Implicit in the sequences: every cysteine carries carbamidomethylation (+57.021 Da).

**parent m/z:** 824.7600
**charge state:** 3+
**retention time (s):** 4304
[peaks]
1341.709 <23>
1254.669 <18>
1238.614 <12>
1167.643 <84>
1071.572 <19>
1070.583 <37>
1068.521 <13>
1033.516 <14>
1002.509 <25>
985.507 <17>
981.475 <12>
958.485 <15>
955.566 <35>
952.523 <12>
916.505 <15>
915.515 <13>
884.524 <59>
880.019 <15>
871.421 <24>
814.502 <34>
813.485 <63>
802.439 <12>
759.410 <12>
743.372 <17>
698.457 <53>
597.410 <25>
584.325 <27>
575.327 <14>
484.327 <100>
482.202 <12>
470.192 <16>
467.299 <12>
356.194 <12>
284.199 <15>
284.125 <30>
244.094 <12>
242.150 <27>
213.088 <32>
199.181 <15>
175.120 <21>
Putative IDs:
#1 GLIQSDQELFSSPDAADTLPLVR - 0.99
Mods: none; Calculated monoisotopic mass: 2471.2544 Da; Share of listed intensity explained: 70%; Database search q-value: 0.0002; Neutral mass: 2471.258 Da
Assignments: y1 175.120, int. PD 213.088, int. IQ 242.150, int. DQ 244.094, int. PDA 284.125, b3 284.199, y4-NH3 467.299, int. PDAAD 470.192, y4 484.327, y11²⁺ 584.325, y5 597.410, y6 698.457, y7 813.485, b8 871.421, y8 884.524, y9 955.566, y10 1070.583, y11 1167.643, y12 1254.669, y13 1341.709

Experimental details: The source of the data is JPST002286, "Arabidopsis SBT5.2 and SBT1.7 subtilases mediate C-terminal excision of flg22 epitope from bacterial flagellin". Experimental condition: organism: Arabidopsis thaliana; strain: Columbia; material: submerged culture medium; genotype: wild type; medium: B5 liquid medium with 1% sucrose; extract: Lys-C/trypsin digest. Peptides were generated by digestion with trypsin. MS instrument: Q Exactive | fragmentation: HCD.